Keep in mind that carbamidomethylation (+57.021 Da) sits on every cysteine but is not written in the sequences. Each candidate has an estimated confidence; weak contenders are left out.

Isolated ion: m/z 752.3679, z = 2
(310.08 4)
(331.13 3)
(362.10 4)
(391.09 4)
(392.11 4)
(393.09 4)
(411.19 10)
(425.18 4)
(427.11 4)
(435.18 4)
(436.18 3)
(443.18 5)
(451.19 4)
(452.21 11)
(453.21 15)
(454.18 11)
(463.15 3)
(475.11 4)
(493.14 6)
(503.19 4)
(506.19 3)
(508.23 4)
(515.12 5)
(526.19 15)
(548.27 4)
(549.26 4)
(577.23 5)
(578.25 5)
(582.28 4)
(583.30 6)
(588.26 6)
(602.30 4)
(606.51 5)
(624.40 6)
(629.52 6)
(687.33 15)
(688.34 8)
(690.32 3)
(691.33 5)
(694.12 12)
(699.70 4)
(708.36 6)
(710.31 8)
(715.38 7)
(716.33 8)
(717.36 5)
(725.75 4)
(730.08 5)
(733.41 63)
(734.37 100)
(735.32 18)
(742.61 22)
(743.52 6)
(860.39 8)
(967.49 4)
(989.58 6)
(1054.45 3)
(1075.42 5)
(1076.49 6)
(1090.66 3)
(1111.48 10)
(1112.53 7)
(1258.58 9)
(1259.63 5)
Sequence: EVANTETGQDAIQK (confidence 90%)
Mods: none | Calculated mass: 1502.7213 Da | Error: -0.0 ppm | Backbone bonds with an ion: 3 of 13 | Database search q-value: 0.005 | Protein match: Large ribosomal subunit protein bL17 (rplQ, A0A7V9ZAB0) | Protein's organism: Thermaerobacillus caldiproteolyticus | Stretches of unproven order: E1-N4, T7-K14
Peak identities: 860.39: y8; 989.58: y9; 1090.66: y10; 515.12: b5; 1258.58: y12-NH3; 1259.63: y12-NH3 13C

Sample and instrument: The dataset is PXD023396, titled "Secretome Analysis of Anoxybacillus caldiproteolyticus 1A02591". The sample analysed here came from Thermaerobacillus caldiproteolyticus. Experimental condition: strain: 1A02591; material: culture supernatant (secretome); medium: casein medium (0.3% casein, 0.2% yeast extract, artificial seawater, pH 7.5); time: 12 h growth at 55°C; extract: TCA/acetone precipitated proteins, trypsin digest; genome: JAEILW000000000. The protease used was trypsin. Fragmentation: CID; instrument: LTQ Orbitrap Elite. The fragment scans are low resolution (about ±0.5 m/z).